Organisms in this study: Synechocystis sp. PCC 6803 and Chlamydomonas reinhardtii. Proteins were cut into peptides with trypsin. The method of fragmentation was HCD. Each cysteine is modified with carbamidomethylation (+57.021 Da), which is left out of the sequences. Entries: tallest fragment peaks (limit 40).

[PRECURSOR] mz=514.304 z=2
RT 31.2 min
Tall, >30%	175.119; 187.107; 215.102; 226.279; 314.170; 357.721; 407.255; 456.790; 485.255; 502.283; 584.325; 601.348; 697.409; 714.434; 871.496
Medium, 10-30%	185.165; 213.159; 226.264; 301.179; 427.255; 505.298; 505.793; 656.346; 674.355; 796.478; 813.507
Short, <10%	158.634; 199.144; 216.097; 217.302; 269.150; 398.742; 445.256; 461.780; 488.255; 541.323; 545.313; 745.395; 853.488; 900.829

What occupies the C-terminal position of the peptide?
R = arginine.

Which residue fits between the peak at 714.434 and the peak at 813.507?
The residue matching the gap of 99.073 is valine (V), residue mass 99.068.

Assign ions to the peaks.
y1 = 175.119, y4 = 502.283, y5 = 601.348, y5²⁺ = 301.179, y6 = 714.434, y6²⁺ = 357.721, y7 = 813.507, y7²⁺ = 407.255, y8²⁺ = 456.790, b2 = 215.102, b3 = 314.170, b4 = 427.255, b8 = 853.488, y4-NH3 = 485.255, y5-NH3 = 584.325, y6-NH3 = 697.409, y7-NH3 = 796.478, y7-NH3²⁺ = 398.742, a2 = 187.107, prec-H2O²⁺ = 505.298, prec-NH3²⁺ = 505.793, internal-VI-CO = 185.165, internal-VV = 199.144, internal-VI = 213.159

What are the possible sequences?
DVVIVGNRR (prob. 99%)